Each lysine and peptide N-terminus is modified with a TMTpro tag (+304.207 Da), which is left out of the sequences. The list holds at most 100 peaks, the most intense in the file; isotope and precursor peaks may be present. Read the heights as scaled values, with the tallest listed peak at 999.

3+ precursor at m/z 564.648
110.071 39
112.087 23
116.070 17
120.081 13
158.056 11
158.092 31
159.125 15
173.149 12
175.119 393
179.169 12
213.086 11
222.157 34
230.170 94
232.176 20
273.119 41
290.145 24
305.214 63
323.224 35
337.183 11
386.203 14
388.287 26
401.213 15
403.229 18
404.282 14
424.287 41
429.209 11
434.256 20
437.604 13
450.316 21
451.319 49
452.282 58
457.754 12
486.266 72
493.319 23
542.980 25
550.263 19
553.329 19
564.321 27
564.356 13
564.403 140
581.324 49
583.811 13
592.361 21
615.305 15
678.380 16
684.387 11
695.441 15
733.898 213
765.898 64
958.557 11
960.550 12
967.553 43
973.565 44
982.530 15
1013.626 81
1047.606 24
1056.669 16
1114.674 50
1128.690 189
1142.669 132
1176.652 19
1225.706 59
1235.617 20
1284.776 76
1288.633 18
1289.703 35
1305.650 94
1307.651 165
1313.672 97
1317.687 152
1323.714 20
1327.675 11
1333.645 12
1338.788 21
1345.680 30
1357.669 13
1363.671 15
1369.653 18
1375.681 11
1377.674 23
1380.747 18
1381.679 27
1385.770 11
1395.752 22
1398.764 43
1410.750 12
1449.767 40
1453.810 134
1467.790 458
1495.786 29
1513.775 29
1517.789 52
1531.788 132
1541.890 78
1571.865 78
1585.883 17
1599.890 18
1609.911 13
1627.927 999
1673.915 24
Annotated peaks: {"175.119": "y1", "290.145": "y2", "403.229": "y3", "550.263": "y4", "452.282": "b1", "581.324": "b2", "1013.626": "b3", "1142.669": "b4", "1289.703": "b5", "158.092": "y1-17", "273.119": "y2-17", "386.203": "y3-17", "486.266": "y4-64", "615.305": "y5-64", "1047.606": "y6-64", "1176.652": "y7-64", "1225.706": "b5-64", "1338.788": "b6-64", "1385.770": "b6-17", "1453.810": "b7-64", "424.287": "a1", "553.329": "a2", "1114.674": "a4", "112.087": "immonium R-17", "120.081": "immonium F", "305.214": "tag ion"}
Top candidate: FEKEM[Oxidation]IDR, 99%
Mods: oxidation on M5
Calculated monoisotopic mass: 1690.9209 Da
Cleavages seen: 7 of 7
Observed mass: 1690.922 Da
Residues the ladder does not order: none

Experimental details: Organism of origin: Mus musculus. Proteins were proteolysed with trypsin. For these measurements the instrument was Orbitrap Fusion Lumos.